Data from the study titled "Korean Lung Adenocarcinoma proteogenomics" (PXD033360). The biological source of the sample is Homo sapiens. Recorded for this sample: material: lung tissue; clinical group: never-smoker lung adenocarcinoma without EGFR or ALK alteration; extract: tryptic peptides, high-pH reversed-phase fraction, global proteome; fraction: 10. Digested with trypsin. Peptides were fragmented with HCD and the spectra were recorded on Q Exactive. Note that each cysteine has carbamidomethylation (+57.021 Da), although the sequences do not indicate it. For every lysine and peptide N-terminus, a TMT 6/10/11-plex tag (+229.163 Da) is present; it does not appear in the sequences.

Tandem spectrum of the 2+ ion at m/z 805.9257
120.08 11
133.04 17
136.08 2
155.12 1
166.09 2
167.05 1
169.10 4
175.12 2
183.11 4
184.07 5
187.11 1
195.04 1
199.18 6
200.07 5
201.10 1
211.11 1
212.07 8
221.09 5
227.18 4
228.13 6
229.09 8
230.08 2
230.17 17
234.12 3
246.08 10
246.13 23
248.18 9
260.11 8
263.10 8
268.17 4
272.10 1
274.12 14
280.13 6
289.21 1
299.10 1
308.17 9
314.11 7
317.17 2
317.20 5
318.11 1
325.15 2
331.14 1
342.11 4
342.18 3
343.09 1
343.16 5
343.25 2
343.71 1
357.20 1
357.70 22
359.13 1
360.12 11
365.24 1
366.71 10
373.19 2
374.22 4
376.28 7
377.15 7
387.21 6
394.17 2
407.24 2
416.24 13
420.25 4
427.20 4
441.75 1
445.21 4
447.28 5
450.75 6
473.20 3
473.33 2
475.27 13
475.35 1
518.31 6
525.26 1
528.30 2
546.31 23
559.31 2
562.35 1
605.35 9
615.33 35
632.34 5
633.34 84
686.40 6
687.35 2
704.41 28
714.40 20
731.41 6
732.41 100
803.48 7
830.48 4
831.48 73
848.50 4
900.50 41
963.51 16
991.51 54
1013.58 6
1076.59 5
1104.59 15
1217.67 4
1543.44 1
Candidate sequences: {"SGTASVVCLLNNF": 0.99}
Chemical formula: C67[13C]4H116N17[15N]O22S
Matched intensity: 71%
Cleavages seen: 12 of 12
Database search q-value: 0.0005
Measured neutral mass: 1609.837 Da
Peptide ends: one end was not made by the enzyme
Order taken from the database: none
Assignments: imm(F) = 120.08, imm(C(cam)) = 133.04, y1 = 166.09, internal SV-H2O = 169.10, internal SV = 187.11, internal LL-CO = 199.18, internal NN-CO = 201.10, internal LL = 227.18, internal LN = 228.13, internal NN = 229.09, whole tag = 230.17, internal CL-CO = 246.13, internal VC = 260.11, y2-NH3 = 263.10, internal CL = 274.12, y2 = 280.13, a1 = 289.21, b1 = 317.20, internal LNN = 342.18, internal VCL = 373.19, b2 = 374.22, y3-NH3 = 377.15, internal CLL = 387.21, y3 = 394.17, a3 = 447.28, b3 = 475.27, a4 = 518.31, b4-H2O = 528.30, b4 = 546.31, a5 = 605.35, b5-H2O = 615.33, b5 = 633.34, a6 = 704.41, b6-H2O = 714.40, b6 = 732.41, a7 = 803.48, b7 = 831.48, a8 = 963.51, b8 = 991.51, a9 = 1076.59, b9 = 1104.59, b10 = 1217.67